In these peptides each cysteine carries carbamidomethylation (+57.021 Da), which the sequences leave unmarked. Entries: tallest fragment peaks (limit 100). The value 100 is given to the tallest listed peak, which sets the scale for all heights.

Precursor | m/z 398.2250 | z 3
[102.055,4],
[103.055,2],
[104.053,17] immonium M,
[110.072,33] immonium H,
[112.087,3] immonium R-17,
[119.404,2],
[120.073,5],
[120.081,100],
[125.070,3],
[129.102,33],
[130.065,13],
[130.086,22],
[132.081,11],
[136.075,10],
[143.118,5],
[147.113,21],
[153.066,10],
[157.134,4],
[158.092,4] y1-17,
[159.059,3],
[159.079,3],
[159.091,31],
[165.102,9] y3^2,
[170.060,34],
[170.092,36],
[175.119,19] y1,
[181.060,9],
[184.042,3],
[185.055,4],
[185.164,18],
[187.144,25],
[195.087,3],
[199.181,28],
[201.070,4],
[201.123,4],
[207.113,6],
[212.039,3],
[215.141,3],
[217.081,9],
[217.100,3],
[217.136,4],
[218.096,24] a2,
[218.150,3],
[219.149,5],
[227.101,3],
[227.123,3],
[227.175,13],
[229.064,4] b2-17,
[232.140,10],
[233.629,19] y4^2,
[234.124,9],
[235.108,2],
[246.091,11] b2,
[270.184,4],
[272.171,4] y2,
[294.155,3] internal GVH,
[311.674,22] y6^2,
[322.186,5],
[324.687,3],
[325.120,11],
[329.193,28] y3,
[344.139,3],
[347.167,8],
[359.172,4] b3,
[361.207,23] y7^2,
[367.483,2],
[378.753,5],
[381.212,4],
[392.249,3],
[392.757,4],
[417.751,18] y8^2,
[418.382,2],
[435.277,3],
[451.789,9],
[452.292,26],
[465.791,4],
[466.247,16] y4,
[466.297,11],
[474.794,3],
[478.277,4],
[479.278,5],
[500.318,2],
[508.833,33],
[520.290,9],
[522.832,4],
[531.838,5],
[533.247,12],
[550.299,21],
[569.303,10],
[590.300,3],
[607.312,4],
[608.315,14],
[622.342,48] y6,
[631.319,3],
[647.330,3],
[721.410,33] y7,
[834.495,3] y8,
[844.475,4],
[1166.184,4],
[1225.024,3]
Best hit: NMLLVGVHGPR [firm, 99%]
PTMs: none
Monoisotopic mass: 1191.6546 Da
Error: -1.2 ppm
Source protein: Filamin-A (FLNA, P21333)
Observed mass: 1191.653 Da
Order not shown by the fragments: N1-M2, G6-V7

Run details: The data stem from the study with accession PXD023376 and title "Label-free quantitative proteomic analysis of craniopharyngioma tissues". The analysed material came from Homo sapiens. Experimental condition: material: tumor tissue; clinical group: adamantinomatous craniopharyngioma. Digestion was done with trypsin. Fragmentation: HCD; instrument: Q Exactive Plus.